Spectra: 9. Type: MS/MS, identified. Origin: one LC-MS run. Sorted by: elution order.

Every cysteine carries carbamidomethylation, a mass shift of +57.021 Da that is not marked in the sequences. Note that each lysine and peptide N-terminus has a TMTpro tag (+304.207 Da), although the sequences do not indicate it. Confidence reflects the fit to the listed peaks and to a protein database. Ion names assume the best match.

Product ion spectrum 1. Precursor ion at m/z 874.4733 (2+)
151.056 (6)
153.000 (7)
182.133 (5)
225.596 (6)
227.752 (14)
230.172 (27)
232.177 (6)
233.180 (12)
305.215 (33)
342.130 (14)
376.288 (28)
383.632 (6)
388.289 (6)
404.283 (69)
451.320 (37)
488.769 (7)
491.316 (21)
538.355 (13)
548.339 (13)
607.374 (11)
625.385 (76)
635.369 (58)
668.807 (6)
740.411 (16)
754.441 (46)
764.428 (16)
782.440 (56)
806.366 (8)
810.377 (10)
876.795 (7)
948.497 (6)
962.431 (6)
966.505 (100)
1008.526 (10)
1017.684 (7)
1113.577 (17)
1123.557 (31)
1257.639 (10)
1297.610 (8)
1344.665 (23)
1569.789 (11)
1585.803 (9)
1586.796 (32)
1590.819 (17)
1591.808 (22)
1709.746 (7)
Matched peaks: 305.215: whole tag; 342.130: internal PED; 376.288: a(1); 404.283: b(1); 451.320: y(1); 491.316: b(2); 538.355: y(2); 548.339: b(3); 607.374: y(3)-H2O; 625.385: y(3); 635.369: b(4); 740.411: y(4); 754.441: a(5); 764.428: b(5)-H2O; 782.440: b(5); 948.497: y(6)-H2O; 966.505: y(6); 1008.526: b(7); 1113.577: y(7); 1123.557: b(8); 1257.639: y(9); 1297.610: b(10); 1344.665: y(10)
Leading candidate: VSGSFPEDSSK
Estimated probability: 99%
Close rivals: none
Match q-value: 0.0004; Neutral mass: 1746.932 Da

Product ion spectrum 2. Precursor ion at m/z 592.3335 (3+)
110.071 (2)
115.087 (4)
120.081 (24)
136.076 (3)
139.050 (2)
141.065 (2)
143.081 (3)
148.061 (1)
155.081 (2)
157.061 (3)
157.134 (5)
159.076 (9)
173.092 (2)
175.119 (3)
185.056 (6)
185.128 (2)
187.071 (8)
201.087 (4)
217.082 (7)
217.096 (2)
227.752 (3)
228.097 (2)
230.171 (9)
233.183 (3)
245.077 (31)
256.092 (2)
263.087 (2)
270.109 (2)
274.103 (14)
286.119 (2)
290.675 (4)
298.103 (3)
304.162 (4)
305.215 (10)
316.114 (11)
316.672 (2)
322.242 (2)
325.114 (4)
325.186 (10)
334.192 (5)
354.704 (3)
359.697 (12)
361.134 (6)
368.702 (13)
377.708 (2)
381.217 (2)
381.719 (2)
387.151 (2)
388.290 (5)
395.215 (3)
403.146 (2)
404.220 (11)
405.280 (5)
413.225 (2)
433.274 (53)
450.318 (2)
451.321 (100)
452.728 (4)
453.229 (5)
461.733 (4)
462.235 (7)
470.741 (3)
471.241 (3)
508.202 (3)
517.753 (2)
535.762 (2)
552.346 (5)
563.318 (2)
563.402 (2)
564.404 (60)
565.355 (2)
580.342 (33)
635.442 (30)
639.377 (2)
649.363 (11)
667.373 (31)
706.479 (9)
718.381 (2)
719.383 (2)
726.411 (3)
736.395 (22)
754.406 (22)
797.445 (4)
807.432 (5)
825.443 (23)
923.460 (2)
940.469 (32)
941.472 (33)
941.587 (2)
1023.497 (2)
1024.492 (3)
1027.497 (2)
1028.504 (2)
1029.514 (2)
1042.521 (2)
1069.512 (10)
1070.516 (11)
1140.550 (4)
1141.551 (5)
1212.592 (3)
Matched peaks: 115.087: internal AA-CO; 120.081: F immonium; 141.065: internal SA-H2O; 143.081: internal AA; 157.134: internal AL-CO; 159.076: internal SA; 173.092: internal EA-CO; 185.128: internal AL; 187.071: internal AD; 201.087: internal EA; 217.082: internal DE-CO; 245.077: internal DE; 256.092: internal SAD-H2O; 274.103: internal SAD; 298.103: internal ADE-H2O; 305.215: whole tag; 316.114: internal ADE; 361.134: internal SSAD; 387.151: internal ADEA; 403.146: internal SADE; 405.280: a(1); 433.274: b(1); 451.321: y(1); 552.346: a(2); 563.318: b(2)-NH3; 564.404: y(2); 580.342: b(2); 635.442: y(3); 639.377: a(3); 649.363: b(3)-H2O; 667.373: b(3); 706.479: y(4); 726.411: a(4); 736.395: b(4)-H2O; 754.406: b(4); 797.445: a(5); 807.432: b(5)-H2O; 825.443: b(5); 940.469: b(6); 941.472: b(6) M+1; 1069.512: b(7); 1070.516: b(7) M+1; 1140.550: b(8); 1141.551: b(8) M+1
Leading candidate: QFSSADEAALK
Estimated probability: 99%
Close rivals: none
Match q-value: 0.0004; Neutral mass: 1773.979 Da

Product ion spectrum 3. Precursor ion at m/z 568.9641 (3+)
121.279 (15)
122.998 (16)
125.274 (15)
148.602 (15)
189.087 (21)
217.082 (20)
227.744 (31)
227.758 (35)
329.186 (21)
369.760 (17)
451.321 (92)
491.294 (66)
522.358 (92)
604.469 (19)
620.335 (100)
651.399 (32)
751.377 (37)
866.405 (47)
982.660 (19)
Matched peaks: 189.087: internal TS; 217.082: internal DT; 451.321: y(1); 491.294: b(1); 522.358: y(2); 620.335: b(2); 651.399: y(3); 751.377: b(3); 866.405: b(4)
Leading candidate: WEMDTSEAK
Estimated probability: 99%
Close rivals: none
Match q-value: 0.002; Neutral mass: 1703.870 Da

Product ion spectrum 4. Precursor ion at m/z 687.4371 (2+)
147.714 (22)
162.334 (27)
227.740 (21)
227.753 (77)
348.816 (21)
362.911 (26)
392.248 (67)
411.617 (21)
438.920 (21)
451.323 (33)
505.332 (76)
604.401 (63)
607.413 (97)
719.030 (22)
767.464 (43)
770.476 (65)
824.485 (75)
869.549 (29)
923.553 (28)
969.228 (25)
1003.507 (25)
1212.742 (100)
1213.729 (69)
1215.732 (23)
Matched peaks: 392.248: b(1); 451.323: y(1); 505.332: b(2); 604.401: b(3); 607.413: y(3); 767.464: b(4); 770.476: y(4); 824.485: b(5); 869.549: y(5); 923.553: b(6)
Leading candidate: SIVYGVK
Estimated probability: 99%
Close rivals: none
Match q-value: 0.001; Neutral mass: 1372.860 Da

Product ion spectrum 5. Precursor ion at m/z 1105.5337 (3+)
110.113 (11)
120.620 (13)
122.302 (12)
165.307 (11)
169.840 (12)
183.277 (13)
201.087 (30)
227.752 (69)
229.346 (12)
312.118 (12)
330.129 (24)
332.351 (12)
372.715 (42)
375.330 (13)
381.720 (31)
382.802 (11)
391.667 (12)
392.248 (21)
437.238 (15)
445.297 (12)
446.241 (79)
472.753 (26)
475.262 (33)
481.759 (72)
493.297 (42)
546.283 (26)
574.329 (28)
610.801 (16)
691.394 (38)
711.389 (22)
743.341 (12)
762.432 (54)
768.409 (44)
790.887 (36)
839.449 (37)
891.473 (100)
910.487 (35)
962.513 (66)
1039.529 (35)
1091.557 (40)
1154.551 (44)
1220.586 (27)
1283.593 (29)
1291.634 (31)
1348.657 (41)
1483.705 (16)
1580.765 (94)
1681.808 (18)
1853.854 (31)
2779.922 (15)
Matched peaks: 201.087: internal AE; 312.118: internal EAE-H2O; 330.129: internal EAE; 392.248: b(1); 475.262: y(4); 493.297: b(2); 574.329: y(5); 691.394: b(4); 711.389: y(6); 762.432: b(5); 768.409: y(7); 790.887: y(15)^2; 839.449: y(8); 891.473: b(6); 910.487: y(9); 962.513: b(7); 1039.529: y(10); 1091.557: b(8); 1154.551: y(11); 1220.586: b(9); 1283.593: y(12); 1291.634: b(10); 1348.657: b(11); 1483.705: y(14); 1580.765: y(15); 1681.808: y(16); 1853.854: y(18)
Leading candidate: STPTAEAEEAGIGDTPSLEDEAAGHVTQAR
Estimated probability: 99%
Close rivals: none
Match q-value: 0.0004; Neutral mass: 3313.579 Da

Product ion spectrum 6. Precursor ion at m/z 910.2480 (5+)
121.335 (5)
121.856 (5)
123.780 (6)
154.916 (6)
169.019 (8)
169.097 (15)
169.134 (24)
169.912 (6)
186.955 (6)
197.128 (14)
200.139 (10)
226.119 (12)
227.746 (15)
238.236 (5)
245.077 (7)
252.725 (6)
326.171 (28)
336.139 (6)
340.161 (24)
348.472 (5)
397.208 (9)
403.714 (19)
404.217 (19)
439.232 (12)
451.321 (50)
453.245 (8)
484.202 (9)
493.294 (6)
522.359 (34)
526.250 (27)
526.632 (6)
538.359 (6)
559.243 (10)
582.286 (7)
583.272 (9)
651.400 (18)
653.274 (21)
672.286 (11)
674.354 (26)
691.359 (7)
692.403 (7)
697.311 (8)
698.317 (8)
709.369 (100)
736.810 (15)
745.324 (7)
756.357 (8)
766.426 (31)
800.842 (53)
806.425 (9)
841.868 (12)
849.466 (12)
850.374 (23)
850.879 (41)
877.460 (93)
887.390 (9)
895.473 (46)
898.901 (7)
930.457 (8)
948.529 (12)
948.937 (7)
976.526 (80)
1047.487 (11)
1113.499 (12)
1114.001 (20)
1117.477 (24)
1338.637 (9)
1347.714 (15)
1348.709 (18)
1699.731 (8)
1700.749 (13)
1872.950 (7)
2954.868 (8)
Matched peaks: 169.097: internal PA; 169.134: internal VP-CO; 197.128: internal VP; 226.119: internal PQ; 245.077: internal ED; 326.171: internal PVE; 340.161: internal PQN; 397.208: internal EPAV; 439.232: y(5)-H2O^2; 451.321: y(1); 453.245: internal PQNI; 484.202: internal PEEQ; 493.294: b(2); 522.359: y(2); 526.250: internal PVEAE; 582.286: internal PQNIE; 583.272: internal PEEQV; 651.400: y(3); 653.274: internal PPEEAE; 674.354: y(9)^2; 691.359: b(4)-H2O; 697.311: internal PQNIED; 709.369: b(4); 766.426: y(4); 806.425: b(5); 849.466: a(6); 877.460: b(6); 895.473: y(5); 948.529: a(7); 976.526: b(7); 1347.714: y(9); 1348.709: y(9) M+1; 1872.950: y(14)
Leading candidate: STSEPAVPPEEAEPHTEPEEQVPVEAEPQNIEDEAK
Estimated probability: 90%
Close rivals: none
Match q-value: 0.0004; Neutral mass: 4546.204 Da

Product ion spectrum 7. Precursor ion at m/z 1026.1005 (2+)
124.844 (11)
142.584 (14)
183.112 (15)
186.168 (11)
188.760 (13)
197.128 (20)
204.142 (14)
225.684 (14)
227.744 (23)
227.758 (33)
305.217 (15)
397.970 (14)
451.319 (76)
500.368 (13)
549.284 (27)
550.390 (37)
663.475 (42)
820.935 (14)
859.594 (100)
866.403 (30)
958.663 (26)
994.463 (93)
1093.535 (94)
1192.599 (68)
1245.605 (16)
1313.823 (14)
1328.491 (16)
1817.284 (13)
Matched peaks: 197.128: internal VP; 305.217: whole tag; 451.319: y(1); 549.284: b(2); 550.390: y(2); 663.475: y(3); 859.594: y(5); 866.403: b(5); 958.663: y(6); 994.463: b(6); 1093.535: b(7); 1192.599: b(8)
Leading candidate: EDTSEQVVPVLVK
Estimated probability: 99%
Close rivals: none
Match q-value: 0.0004; Neutral mass: 2050.186 Da

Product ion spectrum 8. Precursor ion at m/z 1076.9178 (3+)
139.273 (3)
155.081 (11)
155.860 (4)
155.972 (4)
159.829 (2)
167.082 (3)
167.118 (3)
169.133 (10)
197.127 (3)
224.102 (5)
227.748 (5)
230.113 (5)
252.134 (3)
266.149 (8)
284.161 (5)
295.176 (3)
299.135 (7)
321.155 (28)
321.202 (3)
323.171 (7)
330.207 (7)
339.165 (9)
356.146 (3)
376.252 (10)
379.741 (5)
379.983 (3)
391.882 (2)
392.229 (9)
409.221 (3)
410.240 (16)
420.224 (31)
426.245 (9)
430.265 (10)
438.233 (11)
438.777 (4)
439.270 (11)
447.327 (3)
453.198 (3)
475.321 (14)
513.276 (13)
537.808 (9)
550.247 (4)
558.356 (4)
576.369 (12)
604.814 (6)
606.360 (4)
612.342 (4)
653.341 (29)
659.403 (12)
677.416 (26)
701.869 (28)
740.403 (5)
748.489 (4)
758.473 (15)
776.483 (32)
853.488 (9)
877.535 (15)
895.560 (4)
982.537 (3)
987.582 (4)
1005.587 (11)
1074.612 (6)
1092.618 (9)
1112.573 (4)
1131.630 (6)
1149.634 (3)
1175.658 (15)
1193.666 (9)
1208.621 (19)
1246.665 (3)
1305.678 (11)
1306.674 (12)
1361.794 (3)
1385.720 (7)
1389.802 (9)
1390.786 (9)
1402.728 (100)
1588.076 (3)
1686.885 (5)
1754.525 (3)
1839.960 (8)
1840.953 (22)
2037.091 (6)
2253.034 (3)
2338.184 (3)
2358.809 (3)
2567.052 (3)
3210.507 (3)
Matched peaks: 155.081: internal PG; 169.133: internal PV-CO; 197.127: internal PV; 230.113: internal TQ; 252.134: internal PGP; 266.149: internal PSV-H2O; 284.161: internal PSV; 339.165: internal PGPS; 356.146: internal PEE; 376.252: b(1); 409.221: y(4)-NH3; 426.245: y(4); 438.233: internal PGPSV; 447.327: a(2); 453.198: internal PPEE; 475.321: b(2); 513.276: y(5); 550.247: internal PPPEE; 558.356: b(3)-H2O; 576.369: b(3); 604.814: y(11)^2; 612.342: y(6); 653.341: y(12)^2; 659.403: b(4)-H2O; 677.416: b(4); 701.869: y(13)^2; 740.403: y(7); 748.489: a(5); 758.473: b(5)-H2O; 776.483: b(5); 853.488: y(8); 877.535: b(6); 982.537: y(9); 987.582: b(7)-H2O; 1005.587: b(7); 1074.612: b(8)-H2O; 1092.618: b(8); 1112.573: y(22)^2; 1175.658: b(9)-H2O; 1193.666: b(9); 1208.621: y(11); 1305.678: y(12); 1306.674: y(12) M+1; 1361.794: a(11); 1385.720: y(13)-NH3; 1389.802: b(11); 1402.728: y(13); 1839.960: y(18)
Leading candidate: AVTTVTQSTPVPGPSVPPPEELQVSPGPR
Estimated probability: 99%
Close rivals: none
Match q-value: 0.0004; Neutral mass: 3227.732 Da

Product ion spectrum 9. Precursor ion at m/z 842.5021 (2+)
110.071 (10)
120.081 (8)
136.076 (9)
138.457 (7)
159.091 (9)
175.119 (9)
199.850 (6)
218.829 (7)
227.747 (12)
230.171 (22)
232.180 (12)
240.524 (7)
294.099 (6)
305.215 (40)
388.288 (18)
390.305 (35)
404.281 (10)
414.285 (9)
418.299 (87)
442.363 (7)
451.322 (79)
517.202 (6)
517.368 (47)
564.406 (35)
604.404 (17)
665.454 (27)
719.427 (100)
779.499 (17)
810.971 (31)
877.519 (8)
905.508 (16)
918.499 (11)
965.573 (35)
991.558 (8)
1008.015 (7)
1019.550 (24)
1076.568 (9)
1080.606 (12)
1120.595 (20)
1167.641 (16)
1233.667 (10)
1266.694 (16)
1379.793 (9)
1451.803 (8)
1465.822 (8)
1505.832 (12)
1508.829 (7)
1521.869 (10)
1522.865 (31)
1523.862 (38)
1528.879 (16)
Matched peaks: 159.091: W immonium; 305.215: whole tag; 390.305: a(1); 418.299: b(1); 451.322: y(1); 517.202: internal DWNT; 517.368: b(2); 564.406: y(2); 604.404: b(3); 665.454: y(3); 719.427: b(4); 779.499: y(4); 877.519: a(5); 905.508: b(5); 965.573: y(5); 991.558: a(6); 1019.550: b(6); 1080.606: y(6); 1120.595: b(7); 1167.641: y(7); 1266.694: y(8)
Leading candidate: LVSDWNTLK
Estimated probability: 99%
Close rivals: none
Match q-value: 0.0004; Neutral mass: 1682.990 Da

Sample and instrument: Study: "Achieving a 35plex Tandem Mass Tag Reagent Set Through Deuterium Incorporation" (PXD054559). This one is from Homo sapiens. Experimental condition: material: cells. The sample was digested using trypsin. Fragmentation was done with HCD.